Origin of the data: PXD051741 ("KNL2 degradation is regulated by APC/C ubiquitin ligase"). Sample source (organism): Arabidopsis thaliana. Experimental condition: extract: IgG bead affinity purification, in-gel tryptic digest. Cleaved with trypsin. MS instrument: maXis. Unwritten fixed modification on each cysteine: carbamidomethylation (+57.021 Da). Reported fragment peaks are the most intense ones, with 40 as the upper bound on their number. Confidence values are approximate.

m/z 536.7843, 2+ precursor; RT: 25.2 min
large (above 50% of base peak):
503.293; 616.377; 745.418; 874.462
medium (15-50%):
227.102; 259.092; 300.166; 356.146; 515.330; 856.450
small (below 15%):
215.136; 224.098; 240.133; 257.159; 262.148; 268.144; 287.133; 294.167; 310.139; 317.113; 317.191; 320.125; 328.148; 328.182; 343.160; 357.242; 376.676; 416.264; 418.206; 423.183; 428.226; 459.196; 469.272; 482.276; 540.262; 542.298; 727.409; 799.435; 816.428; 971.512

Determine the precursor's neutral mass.
1071.554 Da, from (m/z − 1.00728) × 2.

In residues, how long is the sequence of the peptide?
Length: 10 residues.

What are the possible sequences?
1. TPEEISVAAR	0.99

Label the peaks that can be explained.
317.191: y3+, 416.264: y4+, 503.293: y5+, 616.377: y6+, 745.418: y7+, 874.462: y8+, 971.512: y9+, 328.148: b3+, 300.166: y3-NH3+, 727.409: y7-H2O+, 856.450: y8-H2O+, 310.139: b3-H2O+, 227.102: internal PE, 259.092: internal EE, 356.146: internal PEE

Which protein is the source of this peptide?
Exportin-T (PSD, Q7PC79), residues 169 to 178; the same sequence is also encoded elsewhere (other genes: 3).

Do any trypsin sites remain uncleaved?
None.

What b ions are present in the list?
b3.

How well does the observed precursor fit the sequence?
The theoretical m/z is 536.7853, which gives an error of -1.9 ppm.